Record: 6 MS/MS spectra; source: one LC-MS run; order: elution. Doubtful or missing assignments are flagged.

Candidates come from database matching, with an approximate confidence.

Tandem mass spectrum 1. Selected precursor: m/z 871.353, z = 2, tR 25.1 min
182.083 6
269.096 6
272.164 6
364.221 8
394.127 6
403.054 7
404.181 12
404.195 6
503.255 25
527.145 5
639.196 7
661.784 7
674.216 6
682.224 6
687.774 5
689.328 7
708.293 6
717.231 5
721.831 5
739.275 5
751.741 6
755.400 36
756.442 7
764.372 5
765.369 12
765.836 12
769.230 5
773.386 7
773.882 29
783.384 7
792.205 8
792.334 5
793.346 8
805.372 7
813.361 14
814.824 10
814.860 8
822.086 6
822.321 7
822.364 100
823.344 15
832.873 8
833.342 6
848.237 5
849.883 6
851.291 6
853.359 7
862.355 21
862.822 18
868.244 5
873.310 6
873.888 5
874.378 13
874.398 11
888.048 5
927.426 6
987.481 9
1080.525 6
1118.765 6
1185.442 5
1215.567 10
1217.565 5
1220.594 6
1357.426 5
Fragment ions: -
Leading candidate: no reliable match

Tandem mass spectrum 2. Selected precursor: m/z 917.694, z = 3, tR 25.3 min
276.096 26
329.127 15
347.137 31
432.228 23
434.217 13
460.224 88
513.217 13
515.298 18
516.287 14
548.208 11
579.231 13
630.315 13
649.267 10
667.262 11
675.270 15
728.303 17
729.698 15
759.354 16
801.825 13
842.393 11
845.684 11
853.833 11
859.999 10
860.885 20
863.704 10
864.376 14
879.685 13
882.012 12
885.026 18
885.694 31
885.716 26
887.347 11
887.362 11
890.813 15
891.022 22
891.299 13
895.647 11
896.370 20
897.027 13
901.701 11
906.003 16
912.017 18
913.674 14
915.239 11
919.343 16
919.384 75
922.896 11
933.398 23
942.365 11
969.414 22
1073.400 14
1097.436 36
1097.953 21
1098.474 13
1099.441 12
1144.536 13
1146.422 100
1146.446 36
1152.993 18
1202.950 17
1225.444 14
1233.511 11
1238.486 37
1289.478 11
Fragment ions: {"276.096": "b2", "329.127": "b3-H2O", "347.137": "b3", "432.228": "a4", "460.224": "b4", "515.298": "y4", "579.231": "y10-H2O²⁺", "630.315": "y5", "759.354": "y6", "885.026": "p-H3PO4³⁺", "890.813": "y15²⁺", "912.017": "p-NH3³⁺", "919.343": "b17-H3PO4²⁺", "1097.436": "y20-H3PO4²⁺", "1146.422": "y20²⁺", "1202.950": "y21²⁺", "1238.486": "y22²⁺"}
Leading candidate: M[Oxidation]QAIPEDAVHEDS[Phospho]GDEDGEDPDKR
Posterior probability: 90%
Also possible: n/a
Calculated mass: 2750.0651 Da
Bond coverage: 7 of 23
From protein: Histone deacetylase 2 (HDAC2, Q92769)
Specificity: one end was not made by the enzyme

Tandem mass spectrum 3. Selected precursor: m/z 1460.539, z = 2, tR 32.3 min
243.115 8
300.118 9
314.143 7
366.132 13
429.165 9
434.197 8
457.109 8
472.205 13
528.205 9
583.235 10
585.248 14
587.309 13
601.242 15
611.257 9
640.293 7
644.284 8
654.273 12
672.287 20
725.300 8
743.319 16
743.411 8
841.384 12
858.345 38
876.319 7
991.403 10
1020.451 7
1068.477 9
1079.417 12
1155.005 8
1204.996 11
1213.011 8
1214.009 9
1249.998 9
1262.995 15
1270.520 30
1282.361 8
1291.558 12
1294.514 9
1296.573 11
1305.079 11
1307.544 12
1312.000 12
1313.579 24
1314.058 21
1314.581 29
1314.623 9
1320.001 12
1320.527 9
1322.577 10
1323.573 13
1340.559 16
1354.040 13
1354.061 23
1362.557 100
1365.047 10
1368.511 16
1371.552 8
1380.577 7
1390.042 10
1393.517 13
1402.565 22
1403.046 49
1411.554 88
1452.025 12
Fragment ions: {"300.118": "b3", "429.165": "b4", "583.235": "b6-H2O", "585.248": "int PDEATA", "587.309": "y5-H3PO4", "601.242": "b6", "644.284": "a7", "654.273": "b7-H2O", "672.287": "b7", "725.300": "b8-H2O", "743.319": "b8", "743.411": "y6-H3PO4", "841.384": "y6", "858.345": "b9", "1068.477": "y9-H3PO4", "1079.417": "y8", "1296.573": "y11-H3PO4", "1368.511": "y23²⁺", "1411.554": "p-H3PO4²⁺", "1452.025": "p-NH3²⁺"}
Leading candidate: SPDEATAADQES[Phospho]EDDLSAS[Phospho]RTS[Phospho]LER
Posterior probability: 30%
Also possible: SPDEATAADQES[Phospho]EDDLS[Phospho]ASRTS[Phospho]LER, probability 25%; SPDEATAADQES[Phospho]EDDLSAS[Phospho]RT[Phospho]SLER, probability 15%; SPDEATAADQES[Phospho]EDDLS[Phospho]ASRT[Phospho]SLER, probability 15%
From protein: FERM, ARHGEF and pleckstrin domain-containing protein 1 (FARP1, Q9Y4F1)

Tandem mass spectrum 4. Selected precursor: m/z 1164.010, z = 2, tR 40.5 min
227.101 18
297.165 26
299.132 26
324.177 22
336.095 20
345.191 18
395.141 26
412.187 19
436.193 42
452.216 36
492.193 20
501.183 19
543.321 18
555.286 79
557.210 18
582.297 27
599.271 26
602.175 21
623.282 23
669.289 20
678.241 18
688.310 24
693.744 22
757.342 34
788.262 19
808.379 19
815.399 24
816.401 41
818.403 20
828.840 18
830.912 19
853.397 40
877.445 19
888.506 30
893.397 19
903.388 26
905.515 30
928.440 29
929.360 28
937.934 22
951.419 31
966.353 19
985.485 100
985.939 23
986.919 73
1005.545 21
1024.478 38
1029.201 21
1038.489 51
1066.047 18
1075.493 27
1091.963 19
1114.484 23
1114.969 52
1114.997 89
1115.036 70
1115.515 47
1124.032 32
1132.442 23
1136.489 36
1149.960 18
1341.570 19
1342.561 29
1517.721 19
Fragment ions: {"297.165": "b3-H3PO4", "395.141": "b3", "492.193": "b4", "582.297": "b11-H2O²⁺", "688.310": "b6", "757.342": "b7-H2O", "929.360": "y7", "985.485": "b9", "1341.570": "y11"}
Leading candidate: RAS[Phospho]PPVSPIPVSEYC[Carbamidomethyl]ESENK selected as M+1
Posterior probability: 45%
Also possible: n/a

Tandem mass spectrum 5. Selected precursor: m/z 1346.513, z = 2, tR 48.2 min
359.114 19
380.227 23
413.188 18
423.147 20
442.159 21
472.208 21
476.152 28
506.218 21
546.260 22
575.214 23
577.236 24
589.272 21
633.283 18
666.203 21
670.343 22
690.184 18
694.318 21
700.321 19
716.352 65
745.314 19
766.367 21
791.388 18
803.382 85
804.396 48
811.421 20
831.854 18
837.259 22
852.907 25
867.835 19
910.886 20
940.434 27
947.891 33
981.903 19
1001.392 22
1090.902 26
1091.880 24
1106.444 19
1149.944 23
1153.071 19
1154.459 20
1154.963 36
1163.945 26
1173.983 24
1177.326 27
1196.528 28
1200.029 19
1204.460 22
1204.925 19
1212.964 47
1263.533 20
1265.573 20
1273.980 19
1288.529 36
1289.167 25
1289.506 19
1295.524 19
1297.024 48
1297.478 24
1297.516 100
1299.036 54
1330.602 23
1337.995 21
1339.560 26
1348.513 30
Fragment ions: {"506.218": "y4", "716.352": "y6", "803.382": "y7", "940.434": "y8", "1001.392": "b10"}
Leading candidate: GLNGC[Carbamidomethyl]ESPDADDY[Phospho]FEHSPLSEDR selected as M+2
Posterior probability: 25%
Also possible: GLN[Deamidated]GC[Carbamidomethyl]ESPDADDY[Phospho]FEHSPLSEDR selected as M+1, probability 15%; GLNGC[Carbamidomethyl]ES[Phospho]PDADDYFEHSPLSEDR selected as M+2, probability 10%; GLNGC[Carbamidomethyl]ESPDADDYFEHS[Phospho]PLSEDR selected as M+2, probability 5%

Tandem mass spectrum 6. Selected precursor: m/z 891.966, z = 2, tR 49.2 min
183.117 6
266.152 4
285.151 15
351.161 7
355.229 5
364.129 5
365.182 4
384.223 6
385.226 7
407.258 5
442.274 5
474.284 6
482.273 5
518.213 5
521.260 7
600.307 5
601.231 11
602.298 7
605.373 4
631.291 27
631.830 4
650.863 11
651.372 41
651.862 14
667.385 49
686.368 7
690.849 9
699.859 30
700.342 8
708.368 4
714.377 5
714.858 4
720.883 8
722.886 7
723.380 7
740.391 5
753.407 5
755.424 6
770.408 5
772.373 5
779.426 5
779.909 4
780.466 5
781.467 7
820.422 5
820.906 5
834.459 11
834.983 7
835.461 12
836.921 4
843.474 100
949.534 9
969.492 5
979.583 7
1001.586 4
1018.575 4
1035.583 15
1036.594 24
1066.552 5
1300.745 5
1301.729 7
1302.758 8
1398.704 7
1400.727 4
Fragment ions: {"285.151": "b3", "384.223": "b4", "442.274": "y4", "650.863": "y13-H3PO4²⁺", "667.385": "y6", "690.849": "y13-H2O²⁺", "699.859": "y13²⁺", "740.391": "y14-H2O²⁺", "780.466": "y7", "781.467": "y7+i", "1018.575": "y10-NH3", "1035.583": "y10", "1036.594": "y10+i", "1300.745": "y13-H3PO4", "1398.704": "y13"}
Leading candidate: GVQVPVS[Phospho]PGTIPQPVAR selected as M+1
Posterior probability: 70%
Also possible: n/a

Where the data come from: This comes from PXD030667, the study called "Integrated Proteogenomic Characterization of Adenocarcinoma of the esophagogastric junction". The sample is from Homo sapiens. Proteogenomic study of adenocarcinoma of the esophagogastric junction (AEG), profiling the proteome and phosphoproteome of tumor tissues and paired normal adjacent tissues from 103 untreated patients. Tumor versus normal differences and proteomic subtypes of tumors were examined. Protease: trypsin. Mass spectrometer used: autoflex.